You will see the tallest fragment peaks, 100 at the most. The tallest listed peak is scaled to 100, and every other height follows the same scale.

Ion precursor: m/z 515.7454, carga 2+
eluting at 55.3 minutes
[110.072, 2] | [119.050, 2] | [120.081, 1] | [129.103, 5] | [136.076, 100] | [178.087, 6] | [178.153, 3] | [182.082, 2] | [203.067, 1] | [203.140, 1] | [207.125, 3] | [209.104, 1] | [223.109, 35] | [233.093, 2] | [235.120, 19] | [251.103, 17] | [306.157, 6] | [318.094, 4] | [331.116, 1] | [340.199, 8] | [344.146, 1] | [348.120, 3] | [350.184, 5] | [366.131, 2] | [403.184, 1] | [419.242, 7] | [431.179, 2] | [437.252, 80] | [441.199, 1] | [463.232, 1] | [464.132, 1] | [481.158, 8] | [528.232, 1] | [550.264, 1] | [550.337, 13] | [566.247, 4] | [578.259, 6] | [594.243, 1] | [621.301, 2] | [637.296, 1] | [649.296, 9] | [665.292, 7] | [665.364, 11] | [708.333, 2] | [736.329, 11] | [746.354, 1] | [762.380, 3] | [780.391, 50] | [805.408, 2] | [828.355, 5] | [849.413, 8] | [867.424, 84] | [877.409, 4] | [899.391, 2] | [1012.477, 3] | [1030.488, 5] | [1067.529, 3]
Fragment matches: 136.076 immonium Y | 867.424 y8 | 437.252 y4 | 780.391 y7 | 223.109 a2 | 235.120 int PH | 251.103 b2 | 550.337 y5 | 665.364 y6 | 340.199 y3 | 481.158 b4 | 849.413 y8-H2O | 419.242 y4-H2O | 306.157 int PHA | 828.355 b7 | 1030.488 parent | 318.094 int SDD | 566.247 a5 | 207.125 int PH-CO | 762.380 y7-H2O | 348.120 b3-H2O | 899.391 b8 | 366.131 b3 | 110.072 immonium H | 233.093 b2-H2O | 431.179 int SDDI | 203.140 y2 | 463.232 int DIPH | 594.243 b5 | 344.146 int DDI | 441.199 b8-H2O++ | 203.067 int SD | 209.104 int HA
Rank 1: YSDDIPHAL
Posterior probability: 99%
Could also be: none in contention
Monoisotopic mass: 1029.4767 Da; Precursor error: -0.5 ppm; Share of listed intensity explained: 86%; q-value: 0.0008; Source protein: Eukaryotic translation initiation factor 3 subunit E (EIF3E, P60228); Taxon: Homo sapiens; Observed mass: 1029.476 Da

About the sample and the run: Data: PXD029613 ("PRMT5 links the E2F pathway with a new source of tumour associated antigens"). The sample under study is from Homo sapiens. The peptides were analyzed without enzymatic digestion. Spectra were acquired on Orbitrap Fusion Lumos.